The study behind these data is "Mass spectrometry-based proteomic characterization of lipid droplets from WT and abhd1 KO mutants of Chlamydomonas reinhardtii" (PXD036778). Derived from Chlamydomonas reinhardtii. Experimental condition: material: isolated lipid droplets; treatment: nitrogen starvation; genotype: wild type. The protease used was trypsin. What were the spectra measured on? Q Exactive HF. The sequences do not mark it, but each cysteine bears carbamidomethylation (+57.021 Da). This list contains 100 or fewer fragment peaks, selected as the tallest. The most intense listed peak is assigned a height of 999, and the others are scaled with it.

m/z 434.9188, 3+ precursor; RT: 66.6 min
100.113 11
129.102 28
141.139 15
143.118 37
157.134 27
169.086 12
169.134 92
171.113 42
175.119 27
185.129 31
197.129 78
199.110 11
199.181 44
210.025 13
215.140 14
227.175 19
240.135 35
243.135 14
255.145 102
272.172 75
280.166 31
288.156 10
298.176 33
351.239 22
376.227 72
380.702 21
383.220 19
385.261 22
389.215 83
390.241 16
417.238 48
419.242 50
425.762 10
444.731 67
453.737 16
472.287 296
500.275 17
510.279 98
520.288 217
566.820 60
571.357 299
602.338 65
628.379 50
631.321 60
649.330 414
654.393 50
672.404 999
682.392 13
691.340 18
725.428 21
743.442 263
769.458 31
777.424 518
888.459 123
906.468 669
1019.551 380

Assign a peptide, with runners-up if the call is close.
VALLEKETFPR, near certain

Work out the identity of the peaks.
143.12	a_2
157.13	int AL-CO
171.11	b_2
175.12	y_1
185.13	int AL
199.18	int LL-CO
215.14	int LE-CO
227.18	int LL
243.14	int LE
255.15	y_2-NH3
272.17	y_2
380.70	y_6-NH3++
389.22	y_6++
419.24	y_3
444.73	y_7-H2O++
453.74	y_7++
500.28	int LEKE
510.28	y_8++
520.29	y_4
566.82	y_9++
602.34	y_10++
631.32	y_5-H2O
649.33	y_5
777.42	y_6
888.46	y_7-H2O
906.47	y_7
1019.55	y_8

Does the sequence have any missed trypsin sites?
Count: 1. Location: after K6.

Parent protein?
FAD-binding domain-containing protein (CHLRE_16g690431v5, A8JAG1), residues 88 to 98.